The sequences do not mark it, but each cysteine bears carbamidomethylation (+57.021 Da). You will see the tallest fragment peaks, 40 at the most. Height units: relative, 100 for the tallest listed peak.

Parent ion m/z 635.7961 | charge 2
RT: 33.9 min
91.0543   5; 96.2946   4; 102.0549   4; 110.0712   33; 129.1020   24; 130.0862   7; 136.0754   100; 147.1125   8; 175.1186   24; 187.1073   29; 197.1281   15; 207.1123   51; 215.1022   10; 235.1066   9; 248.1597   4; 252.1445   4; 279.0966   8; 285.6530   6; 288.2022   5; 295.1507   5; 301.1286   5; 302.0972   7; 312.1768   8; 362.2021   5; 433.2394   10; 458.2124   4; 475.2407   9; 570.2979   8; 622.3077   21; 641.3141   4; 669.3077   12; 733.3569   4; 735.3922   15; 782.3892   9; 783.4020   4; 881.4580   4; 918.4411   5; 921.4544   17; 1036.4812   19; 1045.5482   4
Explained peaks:
immonium E: 102.0549
immonium H: 110.0712
immonium Y: 136.0754
y1: 175.1186
a2: 207.1123
b2: 235.1066
internal YD: 279.0966
y2-NH3: 295.1507
internal YH: 301.1286
internal DGE: 302.0972
y2: 312.1768
y3-NH3: 458.2124
y3: 475.2407
y4: 622.3077
y5: 735.3922
y7: 921.4544
y8: 1036.4812
Assignment: AYDGEIFYHR
ID confidence: 0.99
Mods: none
Precursor mass error: -0.1 ppm
Share of listed intensity explained: 64%
Protein: Nickel/cobalt homeostasis protein RcnB (rcnB, P64534)
Species: Escherichia coli
Observed mass: 1269.578 Da

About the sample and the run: In terms of species, the sample is from Escherichia coli. Protease used: trypsin. MS instrument: Q Exactive | fragmentation: HCD.